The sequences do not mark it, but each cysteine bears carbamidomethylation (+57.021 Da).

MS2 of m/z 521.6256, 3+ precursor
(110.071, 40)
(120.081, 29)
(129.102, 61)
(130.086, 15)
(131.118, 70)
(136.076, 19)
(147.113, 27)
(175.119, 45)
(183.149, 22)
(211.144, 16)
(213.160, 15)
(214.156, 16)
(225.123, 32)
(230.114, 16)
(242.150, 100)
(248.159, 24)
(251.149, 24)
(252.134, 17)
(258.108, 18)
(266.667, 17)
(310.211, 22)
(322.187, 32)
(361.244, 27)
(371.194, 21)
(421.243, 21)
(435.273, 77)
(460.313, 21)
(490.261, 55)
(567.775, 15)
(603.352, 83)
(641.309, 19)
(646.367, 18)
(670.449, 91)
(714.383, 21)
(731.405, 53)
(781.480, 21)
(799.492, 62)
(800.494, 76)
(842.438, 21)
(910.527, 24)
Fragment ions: 175.119 is y1 +R, 490.261 is y4 +TVD, 731.405 is y6 +QL, 251.149 is b2 +HL, 322.187 is b3 +A, 435.273 is b4 +I, 266.667 is b5^2+ +P, 603.352 is b6 +A, 714.383 is y6-NH3, 842.438 is y7-NH3, 110.071 is H immonium
Putative IDs:
- HLAIPATQQLTVDR, probability 0.99
Molecular formula: C68H115N21O21 | Monoisotopic mass: 1561.8576 Da | Precursor error: -1.7 ppm | Intensity explained: 33% | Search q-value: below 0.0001
Likely co-fragmented peptide: LQEPIVLTK [z=2] - 147.113 is y1, 242.150 is b2, 248.159 is y2, 361.244 is y3, 371.194 is b3, 460.313 is y4, 670.449 is y6, 799.492 is y7

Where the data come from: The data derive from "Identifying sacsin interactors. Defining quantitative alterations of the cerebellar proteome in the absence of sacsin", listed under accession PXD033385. Species listed for the study: Homo sapiens and Mus musculus. Conditions of this sample: strain: C57BL/6; material: cerebellum; genotype: Sacs knockout; extract: whole tissue lysate (8 M urea); method: Orbitrap Exploris 480. Digestion was done with trypsin. These are HCD spectra.